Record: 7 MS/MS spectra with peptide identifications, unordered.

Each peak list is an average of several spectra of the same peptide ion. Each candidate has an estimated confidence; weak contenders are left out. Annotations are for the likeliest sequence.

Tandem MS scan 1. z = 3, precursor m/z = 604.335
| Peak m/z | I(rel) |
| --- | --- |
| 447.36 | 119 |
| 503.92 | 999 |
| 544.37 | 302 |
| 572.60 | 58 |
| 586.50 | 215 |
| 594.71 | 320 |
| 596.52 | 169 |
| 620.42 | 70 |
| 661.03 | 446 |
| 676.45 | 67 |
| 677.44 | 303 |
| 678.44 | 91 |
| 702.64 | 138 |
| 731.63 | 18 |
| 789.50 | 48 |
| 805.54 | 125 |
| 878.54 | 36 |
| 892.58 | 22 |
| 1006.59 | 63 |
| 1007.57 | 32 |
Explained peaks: 620.42 [y4], 677.44 [y5], 805.54 [y6], 676.45 [b4], 1006.59 [b7], 503.92 [b7++], 596.52 [b9++], 661.03 [b10++], 702.64 [b11-H2O++], 678.44 [y5 iso1], 1007.57 [b7 iso1]
Call: (+144.10)-RLVYTNDQGETVK(+144.10)
Reliability: 0.90
Chemical formula: C73[13C]6H131N21[15N]2O25
Protein match: Ferredoxin--NADP reductase, leaf isozyme 2, chloroplastic (LFNR2, Q8W493)
Location: 172-184

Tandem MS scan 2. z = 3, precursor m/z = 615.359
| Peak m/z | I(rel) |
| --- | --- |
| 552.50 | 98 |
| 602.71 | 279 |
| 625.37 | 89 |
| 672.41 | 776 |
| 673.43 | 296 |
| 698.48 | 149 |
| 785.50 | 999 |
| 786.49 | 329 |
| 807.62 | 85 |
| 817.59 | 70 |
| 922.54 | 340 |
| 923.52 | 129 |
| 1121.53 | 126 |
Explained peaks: 672.41 [y6], 698.48 [b5], 785.50 [y7 or b6], 922.54 [y8 or b7], 673.43 [y6 iso1]
Call: (+144.10)-LVLEVSHHLGQNVVR
Reliability: 0.90
Chemical formula: C79[13C]3H138N25[15N]O22

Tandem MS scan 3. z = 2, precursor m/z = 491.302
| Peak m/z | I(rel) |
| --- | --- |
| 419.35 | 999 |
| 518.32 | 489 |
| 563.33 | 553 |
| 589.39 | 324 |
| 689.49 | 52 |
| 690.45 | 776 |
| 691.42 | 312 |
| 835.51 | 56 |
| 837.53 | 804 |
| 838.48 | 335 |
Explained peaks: 419.35 [y3], 518.32 [y4], 589.39 [y5], 690.45 [y6], 563.33 [b4]
Call: (+144.10)-FTAVGAK(+144.10)
Reliability: 0.99
Chemical formula: C40[13C]6H76N10[15N]2O11
Protein match: ATP-dependent zinc metalloprotease FTSH 2, chloroplastic (FTSH2, O80860)
Location: 252-258

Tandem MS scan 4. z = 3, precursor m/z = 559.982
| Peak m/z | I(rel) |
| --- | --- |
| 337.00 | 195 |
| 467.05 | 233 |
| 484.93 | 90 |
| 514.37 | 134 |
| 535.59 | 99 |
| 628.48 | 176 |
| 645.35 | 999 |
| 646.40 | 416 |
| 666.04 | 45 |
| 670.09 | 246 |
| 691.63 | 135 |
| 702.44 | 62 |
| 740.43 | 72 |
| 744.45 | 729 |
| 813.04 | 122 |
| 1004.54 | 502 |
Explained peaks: 645.35 [y5], 744.45 [y6], 1004.54 [y8]
Call: (+144.10)-K(+144.10)AWPYVQNDLR
Reliability: 0.90
Chemical formula: C72[13C]6H120N20[15N]2O19

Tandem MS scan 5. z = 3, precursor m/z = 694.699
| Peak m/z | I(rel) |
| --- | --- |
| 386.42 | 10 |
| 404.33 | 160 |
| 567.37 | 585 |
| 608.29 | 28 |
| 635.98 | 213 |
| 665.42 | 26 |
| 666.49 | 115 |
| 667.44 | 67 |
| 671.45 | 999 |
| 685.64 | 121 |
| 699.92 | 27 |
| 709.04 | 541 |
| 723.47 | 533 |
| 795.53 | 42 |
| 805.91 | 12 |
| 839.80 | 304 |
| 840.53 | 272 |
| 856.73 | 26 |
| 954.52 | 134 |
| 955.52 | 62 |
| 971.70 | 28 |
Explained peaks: 404.33 [y2], 567.37 [y3], 666.49 [y4], 723.47 [y5], 954.52 [b6], 709.04 [b11++], 839.80 [b13++], 635.98 [b9-H2O++], 671.45 [b10-H2O++], 699.92 [b11-H2O++], 955.52 [b6 iso1]
Call: (+144.10)-LEQYIYC(+57.02)SSAGVYLK(+144.10)
Reliability: 0.90
Chemical formula: C90[13C]6H148N20[15N]2O27S
Protein match: Chloroplast stem-loop binding protein of 41 kDa b, chloroplastic (CSP41B, Q9SA52)
Location: 155-169

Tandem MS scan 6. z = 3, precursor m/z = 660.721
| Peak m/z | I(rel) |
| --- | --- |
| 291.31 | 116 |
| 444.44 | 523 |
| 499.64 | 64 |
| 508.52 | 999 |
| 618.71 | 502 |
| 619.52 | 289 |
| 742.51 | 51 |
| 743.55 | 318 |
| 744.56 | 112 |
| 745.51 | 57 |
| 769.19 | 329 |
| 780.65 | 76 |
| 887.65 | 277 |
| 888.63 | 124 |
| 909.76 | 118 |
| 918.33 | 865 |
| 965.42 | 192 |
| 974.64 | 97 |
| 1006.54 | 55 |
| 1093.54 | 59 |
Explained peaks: 291.31 [y1], 887.65 [y5], 974.64 [y6], 618.71 [y9++], 769.19 [y12++], 745.51 [b6], 1006.54 [b9], 1093.54 [b10], 444.44 [b3 or y5++], 888.63 [y5 iso1]
Call: (+144.10)-IGEITSGGFSPNLK(+144.10)K(+144.10)
Reliability: 0.90
Chemical formula: C81[13C]9H150N21[15N]3O25
Protein match: Aminomethyltransferase, mitochondrial (GDCST, O65396)
Location: 349-363

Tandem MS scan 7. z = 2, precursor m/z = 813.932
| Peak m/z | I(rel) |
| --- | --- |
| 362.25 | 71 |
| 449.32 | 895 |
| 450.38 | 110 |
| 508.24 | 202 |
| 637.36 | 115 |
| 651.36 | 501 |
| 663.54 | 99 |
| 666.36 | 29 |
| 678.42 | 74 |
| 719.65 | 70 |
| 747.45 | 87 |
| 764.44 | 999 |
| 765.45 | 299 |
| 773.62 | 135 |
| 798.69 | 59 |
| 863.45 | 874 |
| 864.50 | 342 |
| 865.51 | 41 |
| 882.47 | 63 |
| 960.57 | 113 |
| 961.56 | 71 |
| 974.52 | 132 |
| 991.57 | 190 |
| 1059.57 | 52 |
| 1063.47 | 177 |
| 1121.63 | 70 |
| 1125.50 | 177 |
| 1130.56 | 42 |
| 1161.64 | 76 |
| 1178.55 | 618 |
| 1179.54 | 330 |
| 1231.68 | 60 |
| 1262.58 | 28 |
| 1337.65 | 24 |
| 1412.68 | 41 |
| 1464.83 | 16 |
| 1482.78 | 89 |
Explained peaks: 362.25 [y2], 449.32 [y3], 651.36 [y5], 764.44 [y6], 991.57 [y8], 1063.47 [b8], 1178.55 [b9], 974.52 [y8-NH3], 1231.68 [y10-NH3], 1161.64 [b9-NH3], 747.45 [b5-NH3 or y6-NH3], 863.45 [y7 or b6], 450.38 [y3 iso1], 765.45 [y6 iso1], 1179.54 [b9 iso1]
Call: (+144.10)-AYQEQVLSN(+0.98)SAK(+144.10)
Reliability: 0.99
Chemical formula: C65[13C]6H115N17[15N]2O24
Protein match: Serine hydroxymethyltransferase 1, mitochondrial (SHM1, Q9SZJ5)
Location: 354-365

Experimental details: The sample analysed here came from Arabidopsis thaliana. MS2 fragmentation method: CID. Low-resolution MS/MS; allow 0.5 m/z on fragment masses.